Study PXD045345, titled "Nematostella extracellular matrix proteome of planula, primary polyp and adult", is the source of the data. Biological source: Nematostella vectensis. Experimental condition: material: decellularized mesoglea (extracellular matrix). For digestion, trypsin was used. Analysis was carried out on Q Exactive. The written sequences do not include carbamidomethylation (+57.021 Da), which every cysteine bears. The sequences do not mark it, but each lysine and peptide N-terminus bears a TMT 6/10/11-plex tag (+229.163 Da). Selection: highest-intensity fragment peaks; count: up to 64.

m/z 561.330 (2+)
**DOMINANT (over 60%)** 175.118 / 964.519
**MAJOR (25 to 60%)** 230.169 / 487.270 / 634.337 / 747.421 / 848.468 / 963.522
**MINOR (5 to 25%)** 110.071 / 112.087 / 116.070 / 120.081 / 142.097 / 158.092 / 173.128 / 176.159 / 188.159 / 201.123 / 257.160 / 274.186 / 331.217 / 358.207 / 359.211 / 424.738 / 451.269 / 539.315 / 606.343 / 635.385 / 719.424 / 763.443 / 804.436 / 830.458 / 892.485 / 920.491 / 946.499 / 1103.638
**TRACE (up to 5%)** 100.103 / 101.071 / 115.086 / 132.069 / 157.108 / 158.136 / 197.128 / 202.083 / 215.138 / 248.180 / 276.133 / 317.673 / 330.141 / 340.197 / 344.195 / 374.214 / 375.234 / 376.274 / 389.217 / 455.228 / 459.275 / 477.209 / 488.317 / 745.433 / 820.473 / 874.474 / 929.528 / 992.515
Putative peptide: EQFLTVR [0.99]
Intensity explained: 64%; Bond coverage: 6 of 6; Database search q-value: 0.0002; Source protein: Reticulocalbin-3 (NEMVEDRAFT_v1g174458, A7SUH8); Protein positions: 252-258; Precursor neutral mass: 1120.645 Da
Assigned peaks: immonium Q (101.071) | immonium R-NH3 (112.087) | immonium F (120.081) | y1-H2O (157.108) | y1-NH3 (158.092) | int TV-CO (173.128) | y1 (175.118) | int LT-H2O (197.128) | int TV (201.123) | int LT (215.138) | whole tag (230.169) | y2-NH3 (257.160) | y2 (274.186) | int QF (276.133) | a1 (331.217) | y3-NH3 (358.207) | b1 (359.211) | y3 (375.234) | int QFL (389.217) | a2 (459.275) | b2 (487.270) | y4 (488.317) | a3 (606.343) | b3 (634.337) | y5 (635.385) | a4 (719.424) | y6-H2O (745.433) | b4 (747.421) | y6 (763.443) | a5 (820.473) | b5-H2O (830.458) | b5 (848.468) | b6-H2O (929.528)